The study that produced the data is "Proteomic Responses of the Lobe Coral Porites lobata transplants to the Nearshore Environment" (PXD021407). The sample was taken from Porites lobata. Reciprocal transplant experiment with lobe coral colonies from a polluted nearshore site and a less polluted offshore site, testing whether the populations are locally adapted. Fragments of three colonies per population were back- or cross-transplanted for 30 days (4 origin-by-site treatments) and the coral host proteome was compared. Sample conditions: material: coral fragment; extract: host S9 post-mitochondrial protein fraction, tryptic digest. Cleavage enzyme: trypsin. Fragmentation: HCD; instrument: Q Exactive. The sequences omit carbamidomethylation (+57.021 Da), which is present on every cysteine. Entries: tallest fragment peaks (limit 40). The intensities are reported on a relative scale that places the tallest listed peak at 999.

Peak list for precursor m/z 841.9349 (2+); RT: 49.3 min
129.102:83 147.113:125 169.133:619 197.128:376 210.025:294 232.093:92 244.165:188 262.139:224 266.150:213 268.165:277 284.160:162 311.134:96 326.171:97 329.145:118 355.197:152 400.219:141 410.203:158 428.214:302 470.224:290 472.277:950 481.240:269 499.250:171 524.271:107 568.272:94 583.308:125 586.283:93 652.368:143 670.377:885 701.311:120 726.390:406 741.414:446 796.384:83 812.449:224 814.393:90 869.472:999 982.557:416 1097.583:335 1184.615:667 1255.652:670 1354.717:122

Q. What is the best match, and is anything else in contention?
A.
#1 SGSPVASDIGAAPTPLDK - very strong

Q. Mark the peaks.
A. 869.472 (y9+), 472.277 (y4+), 670.377 (y6+), 1255.652 (y13+), 1184.615 (y12+), 169.133 (int PV-CO), 741.414 (y7+), 982.557 (y10+), 726.390 (y15++), 197.128 (int PV), 1097.583 (y11+), 428.214 (b5+), 470.224 (int PVASD), 268.165 (int PVA), 481.240 (b6-H2O+), 812.449 (y8+), 262.139 (y2+), 266.150 (int SPV-H2O), 499.250 (b6+), 284.160 (int SPV), 410.203 (b5-H2O+), 355.197 (int SPVA), 652.368 (y6-H2O+), 400.219 (a5+), 147.113 (y1+), 583.308 (int PVASDI), 1354.717 (y14+), 701.311 (b8+), 329.145 (b4+), 524.271 (int PTPLD), 326.171 (int PLD), 311.134 (b4-H2O+), 568.272 (b7-H2O+), 586.283 (b7+), 232.093 (b3+), 814.393 (b9+), 796.384 (b9-H2O+), 129.102 (y1-H2O+)